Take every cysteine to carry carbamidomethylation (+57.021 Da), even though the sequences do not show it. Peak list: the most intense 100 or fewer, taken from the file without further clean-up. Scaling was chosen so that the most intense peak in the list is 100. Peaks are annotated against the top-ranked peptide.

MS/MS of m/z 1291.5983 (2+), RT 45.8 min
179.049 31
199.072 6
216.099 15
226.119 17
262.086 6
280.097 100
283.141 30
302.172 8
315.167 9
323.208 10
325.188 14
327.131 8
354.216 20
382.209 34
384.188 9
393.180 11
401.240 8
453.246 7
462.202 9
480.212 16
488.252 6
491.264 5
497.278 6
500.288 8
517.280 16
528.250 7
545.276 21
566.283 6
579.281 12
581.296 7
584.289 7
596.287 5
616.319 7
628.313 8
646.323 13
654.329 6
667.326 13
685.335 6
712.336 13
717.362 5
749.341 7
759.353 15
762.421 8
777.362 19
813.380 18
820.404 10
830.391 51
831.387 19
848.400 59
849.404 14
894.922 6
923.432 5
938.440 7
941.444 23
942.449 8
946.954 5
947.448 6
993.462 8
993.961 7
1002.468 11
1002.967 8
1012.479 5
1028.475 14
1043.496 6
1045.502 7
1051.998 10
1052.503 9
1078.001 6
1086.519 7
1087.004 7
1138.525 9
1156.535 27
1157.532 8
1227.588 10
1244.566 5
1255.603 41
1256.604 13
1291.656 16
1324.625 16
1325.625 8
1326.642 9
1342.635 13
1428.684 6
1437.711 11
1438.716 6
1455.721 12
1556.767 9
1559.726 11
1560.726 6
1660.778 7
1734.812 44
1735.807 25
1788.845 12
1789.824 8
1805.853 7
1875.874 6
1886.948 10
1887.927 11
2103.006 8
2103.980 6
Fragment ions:
- y1, 179.049
- y2, 280.097
- y3, 393.180
- y4, 480.212
- y5, 579.281
- y15, 1734.812
- y16, 1805.853
- b3, 283.141
- b4, 382.209
- b5, 545.276
- b6, 646.323
- b7, 777.362
- b8, 848.400
- b13, 1428.684
- b14, 1559.726
- b15, 1660.778
- b16, 1788.845
- b16²⁺, 894.922
- b17, 1875.874
- b17²⁺, 938.440
- b18²⁺, 1002.468
- b19, 2103.006
- b19²⁺, 1051.998
- y2-H2O, 262.086
- y4-H2O, 462.202
- b5-NH3, 528.250
- b6-H2O, 628.313
- b7-H2O, 759.353
- b8-H2O, 830.391
- b18-H2O²⁺, 993.462
- b19-NH3²⁺, 1043.496
- b20-H2O²⁺, 1086.519
- b20-NH3²⁺, 1087.004
- a4, 354.216
- a5, 517.280
- a8, 820.404
- internal QS, 216.099
- internal PQ, 226.119
- internal SIT, 302.172
- internal SQV, 315.167
- internal PPK, 323.208
- internal PQV, 325.188
- internal VSIT, 401.240
- internal PQVY, 488.252
- internal PPKEE, 581.296
- internal PPKEEM, 712.336
- b8-H2O iso1, 831.387
- b8 iso1, 849.404
- b18-H2O²⁺ iso1, 993.961
- b18²⁺ iso1, 1002.967
- b19²⁺ iso1, 1052.503
- b14 iso1, 1560.726
- y15 iso1, 1735.807
Likeliest peptide: GPQVYTMAPPKEEMTQSQVSITC
ID confidence: 99%
PTMs: only the fixed ones; Matched intensity: 64%; Observed mass: 2581.182 Da; Peptide ends: one end was not made by the enzyme; Order taken from the database: G1-Q3, P9-E13

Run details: The analysed material came from Homo sapiens. Protease: trypsin. Acquisition: HCD on Q Exactive.